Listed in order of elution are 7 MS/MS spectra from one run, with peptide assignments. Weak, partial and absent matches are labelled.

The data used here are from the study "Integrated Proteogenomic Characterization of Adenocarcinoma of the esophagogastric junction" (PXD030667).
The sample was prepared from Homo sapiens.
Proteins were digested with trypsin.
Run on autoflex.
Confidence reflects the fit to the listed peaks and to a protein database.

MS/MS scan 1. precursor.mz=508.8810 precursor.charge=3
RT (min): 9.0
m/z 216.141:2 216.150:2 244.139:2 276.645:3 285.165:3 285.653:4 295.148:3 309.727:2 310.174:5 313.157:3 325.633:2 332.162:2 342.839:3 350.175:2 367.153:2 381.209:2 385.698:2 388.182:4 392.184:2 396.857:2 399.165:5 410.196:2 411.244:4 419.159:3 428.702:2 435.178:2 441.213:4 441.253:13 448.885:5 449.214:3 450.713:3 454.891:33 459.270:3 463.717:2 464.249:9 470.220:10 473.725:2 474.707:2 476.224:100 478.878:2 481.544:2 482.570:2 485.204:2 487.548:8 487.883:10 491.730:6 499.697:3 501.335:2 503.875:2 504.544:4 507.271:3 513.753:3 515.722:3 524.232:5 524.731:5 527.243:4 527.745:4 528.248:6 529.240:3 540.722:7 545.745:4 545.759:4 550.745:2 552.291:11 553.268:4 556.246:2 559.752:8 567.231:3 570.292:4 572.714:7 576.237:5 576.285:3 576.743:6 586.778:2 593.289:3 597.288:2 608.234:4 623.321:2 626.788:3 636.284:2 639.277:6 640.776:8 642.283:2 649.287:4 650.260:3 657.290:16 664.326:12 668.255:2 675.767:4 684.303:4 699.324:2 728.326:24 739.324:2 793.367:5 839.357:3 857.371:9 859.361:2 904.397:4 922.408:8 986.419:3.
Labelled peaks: {"476.224": "precursor-H3PO4³⁺", "728.326": "y6", "657.290": "y5", "441.253": "b4-H3PO4", "664.326": "y6-CH4SO", "487.883": "precursor-CH4SO³⁺ isotope", "857.371": "y7", "464.249": "y4-CH4SO", "922.408": "y8-CH4SO", "487.548": "precursor-CH4SO³⁺", "640.776": "b11-H3PO4²⁺", "572.714": "b9²⁺", "528.248": "y4", "639.277": "y5-H2O", "310.174": "y2", "399.165": "b6²⁺", "793.367": "y7-CH4SO", "608.234": "b10²⁺", "675.767": "y11-H2O²⁺", "285.653": "b5-H3PO4²⁺", "570.292": "b5-H3PO4", "313.157": "b3-H3PO4", "419.159": "AEM[Oxidation]A internal", "839.357": "y7-H2O", "986.419": "y8", "593.289": "y5-CH4SO", "650.260": "b5-H2O", "350.175": "b6-H3PO4²⁺", "381.209": "y3", "385.698": "b7-H3PO4²⁺", "244.139": "b2", "485.204": "y8-NH3²⁺", "325.633": "b5-H2O²⁺"}
Peptide: RSS[Phospho]KEEAEM[Oxidation]AYK
Probability correct: 85%
Runners-up: RS[Phospho]SKEEAEM[Oxidation]AYK, probability 10%
Molecular formula: C59H98N17O26PS
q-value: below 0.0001
Protein: Polymeric immunoglobulin receptor (PIGR, P01833)
Residues: 733-744
Protein's organism: Homo sapiens
Residues whose order the peaks leave open: R1-S2, S3-K4, Y11-K12

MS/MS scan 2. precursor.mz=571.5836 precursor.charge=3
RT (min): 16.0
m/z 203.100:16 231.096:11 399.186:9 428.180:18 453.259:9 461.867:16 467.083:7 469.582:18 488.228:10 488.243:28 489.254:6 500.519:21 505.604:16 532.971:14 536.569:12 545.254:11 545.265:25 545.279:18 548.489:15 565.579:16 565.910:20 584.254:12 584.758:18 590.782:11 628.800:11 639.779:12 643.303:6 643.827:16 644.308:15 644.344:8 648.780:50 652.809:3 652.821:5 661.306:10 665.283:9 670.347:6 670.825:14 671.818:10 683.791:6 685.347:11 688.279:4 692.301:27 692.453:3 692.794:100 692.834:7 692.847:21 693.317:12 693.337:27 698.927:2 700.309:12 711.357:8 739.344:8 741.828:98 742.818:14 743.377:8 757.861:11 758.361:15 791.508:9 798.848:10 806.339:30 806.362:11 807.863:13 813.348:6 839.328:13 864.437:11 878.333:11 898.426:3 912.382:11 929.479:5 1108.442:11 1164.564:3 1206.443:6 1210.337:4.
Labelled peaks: {"741.828": "y13²⁺", "648.780": "y11²⁺", "488.243": "y4", "692.301": "y12²⁺", "692.847": "y13-H3PO4²⁺", "565.910": "precursor-NH3³⁺", "461.867": "y12³⁺", "203.100": "a2", "565.579": "precursor-H2O³⁺", "644.308": "y6-H3PO4", "839.328": "y7", "700.309": "b7-H2O", "639.779": "y11-H2O²⁺", "584.254": "y10²⁺", "231.096": "b2", "806.362": "y14²⁺", "399.186": "b4-H2O", "643.303": "y12-H3PO4²⁺", "683.791": "y12-NH3²⁺"}
Peptide: TEVSETARPSS[Phospho]PDTR
Probability correct: 85%
Runners-up: TEVSETARPS[Phospho]SPDTR, probability 10%
Molecular formula: C65H110N21O31P
Protein: Zinc finger BED domain-containing protein 4 (ZBED4, O75132)
Residues: 614-628
Protein's organism: Homo sapiens
Residues whose order the peaks leave open: T6-R8, P9-S11, P12-R15

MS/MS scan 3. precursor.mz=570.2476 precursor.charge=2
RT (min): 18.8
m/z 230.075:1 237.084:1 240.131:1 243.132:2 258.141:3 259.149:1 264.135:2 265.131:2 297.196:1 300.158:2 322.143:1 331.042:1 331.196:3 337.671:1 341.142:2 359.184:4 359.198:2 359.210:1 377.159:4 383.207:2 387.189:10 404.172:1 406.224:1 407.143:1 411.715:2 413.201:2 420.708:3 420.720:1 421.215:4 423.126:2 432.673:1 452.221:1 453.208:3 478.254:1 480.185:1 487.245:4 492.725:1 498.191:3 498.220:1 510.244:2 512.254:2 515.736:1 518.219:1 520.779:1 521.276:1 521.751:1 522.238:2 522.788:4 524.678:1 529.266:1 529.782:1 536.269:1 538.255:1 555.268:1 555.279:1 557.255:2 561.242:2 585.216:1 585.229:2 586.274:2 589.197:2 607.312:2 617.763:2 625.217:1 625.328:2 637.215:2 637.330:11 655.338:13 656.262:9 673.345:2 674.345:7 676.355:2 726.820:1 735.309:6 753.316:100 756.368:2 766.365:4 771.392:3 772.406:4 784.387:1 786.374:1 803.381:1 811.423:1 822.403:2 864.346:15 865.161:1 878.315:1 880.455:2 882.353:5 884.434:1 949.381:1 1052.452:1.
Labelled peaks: {"753.316": "y7", "864.346": "y8-H2O", "655.338": "y7-H3PO4", "387.189": "b4", "656.262": "y6", "735.309": "y7-H2O", "882.353": "y8", "377.159": "y7²⁺", "487.245": "y5-H3PO4", "258.141": "b3", "331.196": "y3", "498.191": "y4", "423.126": "PASS[Phospho] internal", "243.132": "LE internal", "585.229": "y5", "561.242": "precursor-H2O²⁺", "240.131": "b3-H2O", "1052.452": "y10", "784.387": "y8-H3PO4", "498.220": "y9²⁺", "480.185": "y4-H2O", "432.673": "y8-H2O²⁺", "518.219": "y10-NH3²⁺", "555.279": "b6"}
Peptide: SGLEPASS[Phospho]PSK
Probability correct: 95%
Molecular formula: C44H75N12O21P
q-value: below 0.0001
Protein: Nuclear receptor corepressor 2 (NCOR2, Q9Y618)
Residues: 1964-1974
Protein's organism: Homo sapiens
Residues whose order the peaks leave open: P9-K11

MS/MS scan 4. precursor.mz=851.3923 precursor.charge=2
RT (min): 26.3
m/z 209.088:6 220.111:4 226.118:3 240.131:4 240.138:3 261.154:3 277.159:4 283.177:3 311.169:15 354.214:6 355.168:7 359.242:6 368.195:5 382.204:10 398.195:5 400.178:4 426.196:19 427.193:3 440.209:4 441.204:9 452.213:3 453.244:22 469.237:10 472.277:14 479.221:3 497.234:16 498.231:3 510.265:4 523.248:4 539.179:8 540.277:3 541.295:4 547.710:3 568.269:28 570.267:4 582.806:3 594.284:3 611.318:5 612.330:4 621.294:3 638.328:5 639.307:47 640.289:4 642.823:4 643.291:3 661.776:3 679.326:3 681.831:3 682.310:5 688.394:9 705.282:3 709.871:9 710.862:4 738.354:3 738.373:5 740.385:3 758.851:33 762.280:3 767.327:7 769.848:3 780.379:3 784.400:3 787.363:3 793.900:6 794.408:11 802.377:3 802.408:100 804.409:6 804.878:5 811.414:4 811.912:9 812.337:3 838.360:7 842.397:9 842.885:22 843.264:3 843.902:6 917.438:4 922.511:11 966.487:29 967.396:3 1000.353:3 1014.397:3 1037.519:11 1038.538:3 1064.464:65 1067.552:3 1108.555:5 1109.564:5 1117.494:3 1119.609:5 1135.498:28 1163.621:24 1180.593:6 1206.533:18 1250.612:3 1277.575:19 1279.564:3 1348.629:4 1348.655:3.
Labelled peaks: {"802.408": "precursor-H3PO4²⁺", "1163.621": "y11", "842.885": "precursor-NH3²⁺", "453.244": "y8-NH3²⁺", "922.511": "y8", "441.204": "b4-H3PO4", "842.397": "precursor-H2O²⁺", "688.394": "y6", "539.179": "b4", "359.242": "y3", "638.328": "y12-NH3²⁺", "738.373": "y14-H3PO4²⁺", "682.310": "b7-H3PO4", "762.280": "b7-H2O", "226.118": "b2-NH3", "1014.397": "b9", "787.363": "y14²⁺"}
Peptide: KNS[Phospho]EPGSPHSLEALR
Probability correct: 90%
Molecular formula: C68H113N22O27P
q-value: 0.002
Protein: Isoform 2 of Long-chain-fatty-acid--CoA ligase 5 (ACSL5, Q9ULC5-3)
Residues: 26-40
Protein's organism: Homo sapiens
Residues whose order the peaks leave open: N2-E4, P5-S7, P8-H9, S10-E12, A13-R15

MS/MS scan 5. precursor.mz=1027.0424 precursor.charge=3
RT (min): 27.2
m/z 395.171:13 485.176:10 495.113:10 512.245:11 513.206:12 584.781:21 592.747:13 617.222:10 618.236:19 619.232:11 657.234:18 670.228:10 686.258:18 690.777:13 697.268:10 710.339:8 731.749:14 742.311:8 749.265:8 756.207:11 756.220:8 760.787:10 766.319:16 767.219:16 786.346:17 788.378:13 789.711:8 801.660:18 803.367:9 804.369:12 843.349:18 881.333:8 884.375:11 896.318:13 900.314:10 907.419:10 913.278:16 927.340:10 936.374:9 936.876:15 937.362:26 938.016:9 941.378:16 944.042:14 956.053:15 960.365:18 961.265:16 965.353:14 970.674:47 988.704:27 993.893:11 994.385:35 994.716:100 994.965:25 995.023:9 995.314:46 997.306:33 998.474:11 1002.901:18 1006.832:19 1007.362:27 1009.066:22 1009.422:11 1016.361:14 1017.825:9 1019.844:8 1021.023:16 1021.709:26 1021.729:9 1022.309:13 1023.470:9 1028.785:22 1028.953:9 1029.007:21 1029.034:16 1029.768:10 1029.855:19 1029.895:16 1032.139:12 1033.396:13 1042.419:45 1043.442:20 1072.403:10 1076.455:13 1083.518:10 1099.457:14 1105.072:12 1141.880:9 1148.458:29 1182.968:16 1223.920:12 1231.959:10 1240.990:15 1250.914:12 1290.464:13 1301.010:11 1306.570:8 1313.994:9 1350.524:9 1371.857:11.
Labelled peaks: {"994.716": "precursor-H3PO4³⁺ isotope", "1042.419": "y18²⁺", "994.385": "precursor-H3PO4³⁺", "1148.458": "y20²⁺", "686.258": "b7-H3PO4", "843.349": "y14²⁺", "767.219": "b7-NH3", "1182.968": "y21-H3PO4²⁺", "936.876": "y16²⁺ isotope", "1099.457": "y20-H3PO4²⁺", "1033.396": "y18-H2O²⁺", "512.245": "y8²⁺", "993.893": "y17²⁺", "485.176": "b5-NH3", "1231.959": "y21²⁺", "1023.470": "y8", "1141.880": "b21²⁺", "936.374": "y16²⁺", "1019.844": "b19-H2O²⁺", "742.311": "y12²⁺", "710.339": "y5"}
Peptide: GLNGC[Carbamidomethyl]DS[Phospho]PDPDADDSVGHS[Phospho]PESEDKYR
Probability correct: 75%
Runners-up: GLNGC[Carbamidomethyl]DS[Phospho]PDPDADDS[Phospho]VGHSPESEDKYR, probability 10%
Protein: Myocyte-specific enhancer factor 2C (MEF2C, Q06413)
Residues: 92-118
Protein's organism: Homo sapiens

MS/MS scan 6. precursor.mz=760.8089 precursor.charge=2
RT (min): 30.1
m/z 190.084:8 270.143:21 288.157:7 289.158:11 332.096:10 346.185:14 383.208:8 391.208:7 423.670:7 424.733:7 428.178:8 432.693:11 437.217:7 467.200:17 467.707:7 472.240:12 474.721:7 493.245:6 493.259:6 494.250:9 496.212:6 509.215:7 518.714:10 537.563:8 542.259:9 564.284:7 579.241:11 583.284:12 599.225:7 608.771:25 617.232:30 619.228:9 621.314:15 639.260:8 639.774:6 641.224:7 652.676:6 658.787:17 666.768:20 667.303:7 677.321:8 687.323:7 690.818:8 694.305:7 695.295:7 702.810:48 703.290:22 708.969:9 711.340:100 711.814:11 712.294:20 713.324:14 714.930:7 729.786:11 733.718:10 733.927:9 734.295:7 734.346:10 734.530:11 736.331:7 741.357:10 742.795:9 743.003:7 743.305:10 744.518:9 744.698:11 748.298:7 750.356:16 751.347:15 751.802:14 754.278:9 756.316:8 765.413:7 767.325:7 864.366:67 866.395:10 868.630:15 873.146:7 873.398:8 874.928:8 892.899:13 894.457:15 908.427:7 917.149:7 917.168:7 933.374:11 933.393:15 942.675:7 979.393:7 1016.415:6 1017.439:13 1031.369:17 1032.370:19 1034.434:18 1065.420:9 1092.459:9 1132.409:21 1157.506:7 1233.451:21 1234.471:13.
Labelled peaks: {"864.366": "y7", "617.232": "y10²⁺", "1132.409": "y9", "1233.451": "y10", "270.143": "b3-H2O", "666.768": "y11²⁺", "1032.370": "y8 isotope", "1034.434": "y9-H3PO4", "467.200": "y8-H3PO4²⁺", "1031.369": "y8", "933.393": "y8-H3PO4", "751.802": "precursor-H2O²⁺", "472.240": "b5-H2O", "432.693": "y7²⁺", "711.814": "precursor-H3PO4²⁺", "428.178": "PQSD internal", "639.260": "y5", "767.325": "y6", "288.157": "b3"}
Peptide: TSVTTS[Phospho]PQSDMMR
Probability correct: 99%
Molecular formula: C56H98N17O26PS2
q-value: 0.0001
Protein: Germinal-center associated nuclear protein (MCM3AP, O60318)
Residues: 1921-1933
Protein's organism: Homo sapiens
Residues whose order the peaks leave open: T1-S2, S9-R13

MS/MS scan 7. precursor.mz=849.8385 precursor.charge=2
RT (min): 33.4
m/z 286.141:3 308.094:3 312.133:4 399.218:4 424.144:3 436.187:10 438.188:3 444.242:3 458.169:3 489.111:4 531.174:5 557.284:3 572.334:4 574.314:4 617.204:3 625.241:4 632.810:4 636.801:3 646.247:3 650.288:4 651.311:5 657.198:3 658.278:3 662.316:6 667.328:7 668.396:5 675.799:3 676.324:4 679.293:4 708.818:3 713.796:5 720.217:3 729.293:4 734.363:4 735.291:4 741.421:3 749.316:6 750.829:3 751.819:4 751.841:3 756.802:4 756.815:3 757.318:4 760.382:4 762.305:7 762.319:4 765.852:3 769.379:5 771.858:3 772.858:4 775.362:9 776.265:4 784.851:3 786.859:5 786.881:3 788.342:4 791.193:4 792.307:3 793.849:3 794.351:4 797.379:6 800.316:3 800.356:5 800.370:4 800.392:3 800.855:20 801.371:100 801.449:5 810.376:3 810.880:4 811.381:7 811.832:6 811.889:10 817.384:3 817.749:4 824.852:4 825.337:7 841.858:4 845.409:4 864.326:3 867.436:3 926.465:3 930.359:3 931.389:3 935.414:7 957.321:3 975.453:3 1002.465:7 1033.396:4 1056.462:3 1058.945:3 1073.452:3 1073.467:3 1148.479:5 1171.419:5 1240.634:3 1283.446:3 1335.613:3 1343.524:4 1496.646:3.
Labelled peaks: {"800.855": "precursor-H3PO4²⁺", "436.187": "y3", "1002.465": "b10-H3PO4", "1171.419": "y9", "756.802": "y12²⁺", "762.319": "y5", "399.218": "b4", "286.141": "b3", "658.278": "y11-H3PO4²⁺", "1283.446": "y10-NH3", "930.359": "y7-NH3", "1073.452": "y9-H3PO4"}
Peptide: GEVLEGS[Phospho]NAYYC[Carbamidomethyl]EK
Probability correct: 90%
Molecular formula: C69H104N17O29PS
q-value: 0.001
Protein: Ubiquitin carboxyl-terminal hydrolase 24 (USP24, Q9UPU5)
Residues: 1848-1861
Protein's organism: Homo sapiens
Residues whose order the peaks leave open: G1-E2, G6-A9, C12-K14